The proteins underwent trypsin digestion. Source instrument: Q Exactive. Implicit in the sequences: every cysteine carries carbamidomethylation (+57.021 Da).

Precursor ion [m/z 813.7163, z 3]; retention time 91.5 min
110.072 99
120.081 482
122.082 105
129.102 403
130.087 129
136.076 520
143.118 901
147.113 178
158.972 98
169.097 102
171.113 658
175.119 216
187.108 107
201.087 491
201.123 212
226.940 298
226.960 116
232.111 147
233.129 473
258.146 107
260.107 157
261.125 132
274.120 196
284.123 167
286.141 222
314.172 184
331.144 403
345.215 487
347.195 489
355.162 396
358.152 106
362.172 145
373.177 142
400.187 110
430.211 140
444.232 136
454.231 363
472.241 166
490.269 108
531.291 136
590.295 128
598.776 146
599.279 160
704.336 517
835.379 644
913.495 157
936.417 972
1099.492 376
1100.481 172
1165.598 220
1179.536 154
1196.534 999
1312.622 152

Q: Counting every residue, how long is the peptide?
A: The peptide has 22 residues.

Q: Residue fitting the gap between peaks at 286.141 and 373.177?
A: Peak-to-peak difference 87.036; matches serine (S), residue mass 87.032.

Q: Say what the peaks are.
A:
- 147.113: y1
- 347.195: y3
- 590.295: y5
- 704.336: y6
- 835.379: y7
- 936.417: y8
- 1099.492: y9
- 1196.534: y10
- 598.776: y10 2+
- 171.113: b2
- 286.141: b3
- 373.177: b4
- 472.241: b5
- 129.102: y1-H2O
- 130.087: y1-NH3
- 355.162: b4-H2O
- 454.231: b5-H2O
- 143.118: a2
- 258.146: a3
- 169.097: internal SV-H2O
- 187.108: internal SV
- 201.087: internal AE
- 232.111: internal CV-CO
- 233.129: internal PY-CO
- 260.107: internal CV
- 261.125: internal PY
- 274.120: internal IC
- 331.144: internal CVA
- 358.152: internal NGW
- 362.172: internal PYT
- 400.187: internal AVND
- 430.211: internal CVAV
- 444.232: internal ICVA
- 136.076: imm. Y
- 599.279: y10 2+ iso1

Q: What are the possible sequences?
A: GIDSVICVAVNDPYTMNGWAEK
Chance of being right: 99%

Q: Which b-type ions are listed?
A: b2, b3, b4 and b5.

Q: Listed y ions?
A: y1, y3, y5, y6, y7, y8, y9 and y10.